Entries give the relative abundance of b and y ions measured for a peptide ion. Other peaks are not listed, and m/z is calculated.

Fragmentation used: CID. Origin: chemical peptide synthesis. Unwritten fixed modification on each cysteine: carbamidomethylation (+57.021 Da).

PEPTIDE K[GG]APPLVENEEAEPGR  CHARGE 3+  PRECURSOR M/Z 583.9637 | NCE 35
175.119 2 y1
229.622 1 y4++
311.190 1 b5++
314.182 21 b2
329.193 100 y3
329.661 13 y6++
360.724 6 b6++
394.183 3 y7++
411.235 1 b3
425.245 8 b7++
451.204 13 y8++
458.236 56 y4
482.267 10 b8++
515.725 13 y9++
529.273 68 y5
546.788 53 b9++
565.260 9 y10++
611.309 39 b10++
621.372 15 b5
646.828 60 b11++
658.315 45 y6
670.328 1 y12++
711.349 94 b12++
718.854 20 y13++
720.440 28 b6
754.373 3 y14++
759.875 5 b13++
787.358 9 y7
788.386 4 b14++
849.483 15 b7
901.401 6 y8
963.526 2 b8
1030.444 2 y9
1092.568 1 b9

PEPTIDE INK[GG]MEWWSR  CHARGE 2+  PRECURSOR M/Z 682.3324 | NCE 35
228.134 4 b2
262.151 23 y2
447.700 1 y6++
448.230 51 y3
470.272 34 b3
551.761 2 b7++
568.769 100 y7++
595.277 2 b8++
601.313 21 b4
625.790 93 y8++
634.310 71 y4
730.355 23 b5
763.352 54 y5
894.393 72 y6
916.435 25 b6
1102.514 18 b7
1136.531 18 y7
1189.546 6 b8
1250.573 1 y8

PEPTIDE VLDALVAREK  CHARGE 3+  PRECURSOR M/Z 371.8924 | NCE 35
213.160 9 b2
358.227 1 y6++
393.745 3 y7++
451.259 100 y8++
507.801 24 y9++

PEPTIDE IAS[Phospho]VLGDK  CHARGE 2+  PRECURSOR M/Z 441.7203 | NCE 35
147.113 18 y1
185.128 47 b2
216.626 2 y4++
262.140 9 y2
319.161 48 y3
349.660 2 y6++
352.127 15 b3
385.178 29 y7++
432.245 100 y4
451.195 2 b4
531.314 21 y5
564.279 3 b5
621.301 10 b6
698.312 100 y6
736.328 15 b7
769.349 57 y7

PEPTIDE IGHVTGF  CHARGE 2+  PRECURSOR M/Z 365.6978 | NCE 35
166.086 94 y1
171.113 1 b2
223.108 71 y2
280.645 1 y5++
283.158 10 b6++
308.172 27 b3
309.156 11 y6++
324.155 34 y3
407.240 41 b4
423.224 10 y4
508.288 58 b5
560.283 2 y5
565.309 100 b6
617.304 34 y6

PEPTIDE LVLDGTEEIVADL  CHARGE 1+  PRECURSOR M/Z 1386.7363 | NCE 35
498.292 2 b5
530.318 2 y5
599.340 1 b6
728.383 7 b7
788.404 1 y7
857.425 54 b8
946.473 3 y9
970.509 73 b9
1061.500 2 y10
1069.578 86 b10
1140.615 67 b11
1174.584 9 y11
1255.642 100 b12

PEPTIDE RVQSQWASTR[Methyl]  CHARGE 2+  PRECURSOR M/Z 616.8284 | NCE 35
189.135 18 y1
256.177 2 b2
290.182 1 y2
377.214 2 y3
381.698 4 y6++
384.235 5 b3
393.206 2 b6++
425.214 11 y7++
428.725 14 b7++
448.251 5 y4
471.267 4 b4
472.241 1 b8++
538.778 1 y9++
599.326 100 b5
634.331 5 y5
762.389 3 y6
785.405 9 b6
849.421 8 y7
856.442 20 b7
943.474 11 b8
977.480 10 y8
1044.522 24 b9
1076.548 14 y9

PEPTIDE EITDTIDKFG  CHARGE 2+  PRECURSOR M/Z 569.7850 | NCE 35
223.108 41 y2
243.134 19 b2
344.182 3 b3
351.203 22 y3
398.198 1 y7++
448.722 21 y8++
458.735 7 b8++
459.209 10 b4
466.230 83 y4
505.264 7 y9++
532.269 61 b9++
560.256 100 b5
579.314 41 y5
673.340 13 b6
680.361 32 y6
788.367 10 b7
795.388 37 y7
896.436 73 y8
916.462 60 b8
1009.520 1 y9

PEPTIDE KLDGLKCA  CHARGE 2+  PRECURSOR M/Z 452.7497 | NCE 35
242.186 15 b2
250.086 69 y2
357.213 41 b3
378.181 30 y3
388.702 5 y7++
408.226 100 b7++
414.235 8 b4
491.265 5 y4
527.319 42 b5
548.286 54 y5
655.414 94 b6
663.313 92 y6
776.397 77 y7

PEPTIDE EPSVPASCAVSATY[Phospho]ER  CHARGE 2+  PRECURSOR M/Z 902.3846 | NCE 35
304.162 2 y2
413.203 2 b4
547.191 8 y3
568.726 1 y9++
612.242 1 y10++
648.239 14 y4
696.287 100 y12++
719.276 9 y5
745.821 5 y13++
789.337 3 y14++
806.308 42 y6
828.356 1 b8
837.863 3 y15++
976.414 8 y8
998.461 4 b10
1136.444 6 y9
1223.476 17 y10
1257.578 1 b13
1294.513 2 y11
1391.566 56 y12

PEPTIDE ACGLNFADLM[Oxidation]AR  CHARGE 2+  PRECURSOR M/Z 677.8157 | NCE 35
232.075 11 b2
246.156 8 y2
289.096 21 b3
393.191 24 y3
402.181 24 b4
477.229 1 y8++
506.276 31 y4
516.224 24 b5
533.771 5 y9++
562.282 3 y10++
621.302 57 y5
642.297 16 y11++
663.292 26 b6
692.340 100 y6
734.329 11 b7
839.408 62 y7
849.356 18 b8
953.451 92 y8
962.440 13 b9
1066.535 8 y9
1109.475 9 b10
1123.556 50 y10
1180.513 6 b11

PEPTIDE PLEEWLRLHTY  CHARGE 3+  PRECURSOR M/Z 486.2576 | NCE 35
182.081 14 y1
211.144 21 b2
283.129 43 y2
340.187 7 b3
401.732 7 y6++
420.188 11 y3
462.751 7 b7++
469.229 18 b4
494.772 7 y7++
533.272 14 y4
559.293 14 y8++
587.822 96 b9++
623.814 100 y9++
638.346 50 b10++
655.309 4 b5
680.356 71 y10++
1037.578 7 b8

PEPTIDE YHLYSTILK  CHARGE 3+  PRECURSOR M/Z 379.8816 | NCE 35
237.668 25 y4++
260.197 100 y2
332.658 50 b5++
362.716 50 y6++
373.281 100 y3
474.329 50 y4
561.361 25 y5